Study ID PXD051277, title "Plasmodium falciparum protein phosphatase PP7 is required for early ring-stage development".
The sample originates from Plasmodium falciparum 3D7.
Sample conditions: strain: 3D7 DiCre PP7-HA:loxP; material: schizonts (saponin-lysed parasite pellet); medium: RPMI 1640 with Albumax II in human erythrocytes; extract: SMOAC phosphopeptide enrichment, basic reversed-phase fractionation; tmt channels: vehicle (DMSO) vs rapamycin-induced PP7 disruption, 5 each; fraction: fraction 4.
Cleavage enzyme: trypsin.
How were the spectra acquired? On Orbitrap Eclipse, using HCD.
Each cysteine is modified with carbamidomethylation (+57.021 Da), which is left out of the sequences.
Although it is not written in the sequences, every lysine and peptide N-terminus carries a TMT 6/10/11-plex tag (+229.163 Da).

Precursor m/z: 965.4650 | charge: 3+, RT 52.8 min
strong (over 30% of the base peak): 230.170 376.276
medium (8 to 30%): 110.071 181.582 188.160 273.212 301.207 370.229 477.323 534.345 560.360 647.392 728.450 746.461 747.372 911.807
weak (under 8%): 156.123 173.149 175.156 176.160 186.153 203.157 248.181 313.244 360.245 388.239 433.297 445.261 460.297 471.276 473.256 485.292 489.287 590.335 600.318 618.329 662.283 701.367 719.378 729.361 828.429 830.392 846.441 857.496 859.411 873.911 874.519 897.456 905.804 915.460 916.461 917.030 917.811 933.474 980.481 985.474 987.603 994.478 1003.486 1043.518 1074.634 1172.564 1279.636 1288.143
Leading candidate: ASTEEVSQERSENSIQVS(ph)M(ox)TK
Estimated probability: 0.40
Could also be: ASTEEVSQERSENS(ph)IQVSM(ox)TK, 0.20; ASTEEVS(ph)QERSENSIQVSM(ox)TK, 0.15; ASTEEVSQERS(ph)ENSIQVSM(ox)TK, 0.15
Precursor neutral mass: 2893.373 Da
Ion assignments (top candidate): 376.276 y1, 477.323 y2, 301.207 b1, 388.239 b2, 489.287 b3, 618.329 b4, 747.372 b5, 846.441 b6, 933.474 b7, 460.297 y2-NH3, 560.360 y3-CH4SO, 370.229 b2-H2O, 471.276 b3-H2O, 600.318 b4-H2O, 729.361 b5-H2O, 828.429 b6-H2O, 915.460 b7-H2O, 1043.518 b8-H2O, 1172.564 b9-H2O, 830.392 b13-NH3^2, 994.478 b16-NH3^2, 273.212 a1, 360.245 a2, 590.335 a4, 719.378 a5, 230.170 tag ion